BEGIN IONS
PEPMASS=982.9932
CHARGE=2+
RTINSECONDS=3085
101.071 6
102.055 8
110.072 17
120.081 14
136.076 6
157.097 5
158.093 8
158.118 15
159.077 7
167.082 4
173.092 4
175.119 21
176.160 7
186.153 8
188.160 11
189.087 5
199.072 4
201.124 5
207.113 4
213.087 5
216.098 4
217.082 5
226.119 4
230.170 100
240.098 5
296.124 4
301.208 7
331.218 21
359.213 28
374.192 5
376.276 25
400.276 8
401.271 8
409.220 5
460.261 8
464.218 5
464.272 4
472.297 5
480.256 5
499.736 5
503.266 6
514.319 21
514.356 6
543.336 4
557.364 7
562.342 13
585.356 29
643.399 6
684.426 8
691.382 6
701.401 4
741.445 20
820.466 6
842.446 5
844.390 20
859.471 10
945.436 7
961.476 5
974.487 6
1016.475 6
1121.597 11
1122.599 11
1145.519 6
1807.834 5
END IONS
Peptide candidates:
  (+229.16)-ETADTD(-18.01)TAEQVIASFR - tentative
  (+229.16)-ETAD(-18.01)TDTAEQVIASFR - speculative
  (+229.16)-ETADT(-18.01)DTAEQVIASFR - speculative
Too few site-determining ions to place the modification firmly.
Peak identities (top candidate):
| m/z | ion |
|---|---|
| 101.071 | immonium Q |
| 102.055 | immonium E |
| 120.081 | immonium F |
| 158.093 | y1-NH3 |
| 175.119 | y1 |
| 230.170 | tag ion |
| 331.218 | a1 |
| 359.213 | b1 |
| 409.220 | y3 |
| 460.261 | b2 |
| 480.256 | y4 |
| 820.466 | y7 |
| 844.390 | b6 |
| 945.436 | b7 |
| 974.487 | precursor-NH3 2+ |
| 1016.475 | b8 |
| 1121.597 | y10 |
| 1122.599 | y10 iso1 |
| 1145.519 | b9 |

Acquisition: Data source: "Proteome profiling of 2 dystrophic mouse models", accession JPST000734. Sample species: Mus musculus. Proteins were digested with trypsin. Spectra were recorded on Q Exactive using HCD fragmentation.